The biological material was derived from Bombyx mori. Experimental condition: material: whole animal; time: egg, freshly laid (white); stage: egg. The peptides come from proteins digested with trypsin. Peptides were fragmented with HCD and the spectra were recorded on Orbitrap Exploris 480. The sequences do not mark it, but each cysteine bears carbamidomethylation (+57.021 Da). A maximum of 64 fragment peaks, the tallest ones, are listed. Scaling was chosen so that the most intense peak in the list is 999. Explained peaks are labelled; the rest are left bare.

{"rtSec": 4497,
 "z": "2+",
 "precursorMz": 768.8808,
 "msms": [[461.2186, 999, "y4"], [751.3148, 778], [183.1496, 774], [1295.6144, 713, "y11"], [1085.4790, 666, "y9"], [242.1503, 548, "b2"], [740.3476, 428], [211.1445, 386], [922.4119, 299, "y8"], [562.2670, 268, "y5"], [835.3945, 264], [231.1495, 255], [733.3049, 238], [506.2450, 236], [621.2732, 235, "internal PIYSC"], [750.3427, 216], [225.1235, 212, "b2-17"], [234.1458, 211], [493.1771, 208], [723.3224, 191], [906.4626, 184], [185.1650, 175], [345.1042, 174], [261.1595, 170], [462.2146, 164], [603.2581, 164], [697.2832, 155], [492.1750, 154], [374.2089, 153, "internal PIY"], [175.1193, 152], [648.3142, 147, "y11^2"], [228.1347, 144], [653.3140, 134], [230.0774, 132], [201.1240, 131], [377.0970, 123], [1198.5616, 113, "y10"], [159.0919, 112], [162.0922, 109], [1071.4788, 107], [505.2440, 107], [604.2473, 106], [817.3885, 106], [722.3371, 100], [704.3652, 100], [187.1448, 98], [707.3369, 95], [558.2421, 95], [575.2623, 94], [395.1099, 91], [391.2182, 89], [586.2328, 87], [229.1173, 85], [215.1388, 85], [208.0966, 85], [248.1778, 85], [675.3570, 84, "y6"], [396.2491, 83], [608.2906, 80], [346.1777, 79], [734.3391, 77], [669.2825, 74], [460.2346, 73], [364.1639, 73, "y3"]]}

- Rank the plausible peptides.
  IQPIYSCITPGCK 99%

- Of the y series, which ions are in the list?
  y3, y4, y5, y6, y8, y9, y10 and y11.

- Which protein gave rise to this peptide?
  Protein misato (A0A8R2ARS5), residues 370 to 382.

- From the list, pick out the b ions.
  b2.

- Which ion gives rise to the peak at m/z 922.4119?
  That's y8 at m/z 922.4119, in other words the last 8 residues (SCITPGCK), charge 1+.